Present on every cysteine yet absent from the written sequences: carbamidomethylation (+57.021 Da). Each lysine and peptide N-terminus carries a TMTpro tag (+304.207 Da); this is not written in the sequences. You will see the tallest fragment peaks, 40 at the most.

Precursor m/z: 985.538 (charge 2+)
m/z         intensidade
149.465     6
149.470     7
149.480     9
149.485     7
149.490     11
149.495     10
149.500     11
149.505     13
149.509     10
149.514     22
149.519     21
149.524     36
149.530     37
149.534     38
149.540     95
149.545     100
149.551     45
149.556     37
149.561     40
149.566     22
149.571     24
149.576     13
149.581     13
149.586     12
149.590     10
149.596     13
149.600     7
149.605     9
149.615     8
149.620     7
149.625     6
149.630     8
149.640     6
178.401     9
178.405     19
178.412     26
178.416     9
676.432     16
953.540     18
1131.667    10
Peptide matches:
  NIM(ox)CPGLTSPGAK 0.50
  another sequence or form 0.50
Neutral mass: 1969.061 Da
Peaks accounted for: y4 at 676.432, prec-64(2+) at 953.540, y9 at 1131.667

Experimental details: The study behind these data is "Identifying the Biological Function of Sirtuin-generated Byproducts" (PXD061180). The sample was obtained from Homo sapiens. The sample: strain: HCT116; material: cell lysate; extract: soluble fraction after 48-58 °C heat gradient; multiplexed treatments: water control, O-acetyl-ADP-ribose, ADP-ribose, nicotinamide, NAD, AMP (1 mM each). Digestion protease: trypsin. Instrument used: Orbitrap Fusion Lumos. Fragmentation used: HCD.